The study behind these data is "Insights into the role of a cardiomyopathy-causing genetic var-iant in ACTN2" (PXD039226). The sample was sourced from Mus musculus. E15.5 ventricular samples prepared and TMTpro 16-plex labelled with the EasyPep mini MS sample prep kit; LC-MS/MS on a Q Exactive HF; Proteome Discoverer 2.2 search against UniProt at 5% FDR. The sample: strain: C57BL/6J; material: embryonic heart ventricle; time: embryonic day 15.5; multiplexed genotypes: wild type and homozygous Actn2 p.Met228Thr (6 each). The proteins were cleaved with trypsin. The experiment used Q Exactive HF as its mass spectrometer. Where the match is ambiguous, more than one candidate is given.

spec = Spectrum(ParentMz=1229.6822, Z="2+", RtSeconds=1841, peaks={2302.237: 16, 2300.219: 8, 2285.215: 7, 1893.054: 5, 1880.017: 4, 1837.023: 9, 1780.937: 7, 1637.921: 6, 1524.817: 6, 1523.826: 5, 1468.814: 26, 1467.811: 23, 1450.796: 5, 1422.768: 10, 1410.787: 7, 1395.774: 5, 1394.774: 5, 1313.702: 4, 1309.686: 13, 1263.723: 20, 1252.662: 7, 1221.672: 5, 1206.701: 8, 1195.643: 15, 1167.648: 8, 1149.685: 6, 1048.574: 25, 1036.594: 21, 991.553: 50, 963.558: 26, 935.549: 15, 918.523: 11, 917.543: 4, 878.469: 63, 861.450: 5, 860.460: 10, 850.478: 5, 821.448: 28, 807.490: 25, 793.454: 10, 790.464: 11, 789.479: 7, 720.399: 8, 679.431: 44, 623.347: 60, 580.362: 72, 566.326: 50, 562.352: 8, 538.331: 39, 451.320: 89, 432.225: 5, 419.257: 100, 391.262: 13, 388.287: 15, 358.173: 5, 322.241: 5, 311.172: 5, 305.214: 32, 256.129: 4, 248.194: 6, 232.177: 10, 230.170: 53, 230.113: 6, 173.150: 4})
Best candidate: [TMTpro]-NFGPTGIGFGGLTQQVEK[TMTpro]
Reliability: near certain
Modifications: a TMTpro tag on the N-terminus and a TMTpro tag on K18 | Precursor mass error: -0.6 ppm | Share of listed intensity explained: 85% | Bonds covered: 17 of 17 | Source protein: Cysteine and glycine-rich protein 3 (Csrp3, P50462) | Position in protein: 175-192 | Organism: Mus musculus
What each peak is: 451.320 y1, 580.362 y2, 679.431 y3, 807.490 y4, 935.549 y5, 1036.594 y6, 1149.685 y7, 1206.701 y8, 1263.723 y9, 1410.787 y10, 1467.811 y11, 1637.921 y13, 1893.054 y16, 419.257 b1, 566.326 b2, 623.347 b3, 720.399 b4, 821.448 b5, 878.469 b6, 991.553 b7, 1048.574 b8, 1195.643 b9, 1252.662 b10, 1309.686 b11, 1422.768 b12, 1523.826 b13, 562.352 y2-18, 789.479 y4-18, 790.464 y4-17, 917.543 y5-18, 1450.796 y11-17, 860.460 b6-18, 861.450 b6-17, 391.262 a1, 538.331 a2, 793.454 a5, 850.478 a6, 963.558 a7, 1167.648 a9, 1394.774 a12, 230.113 internal TQ, 256.129 internal GPT, 358.173 internal TQQ, 305.214 tag ion, 1395.774 a12 isotope, 1468.814 y11 isotope, 1524.817 b13 isotope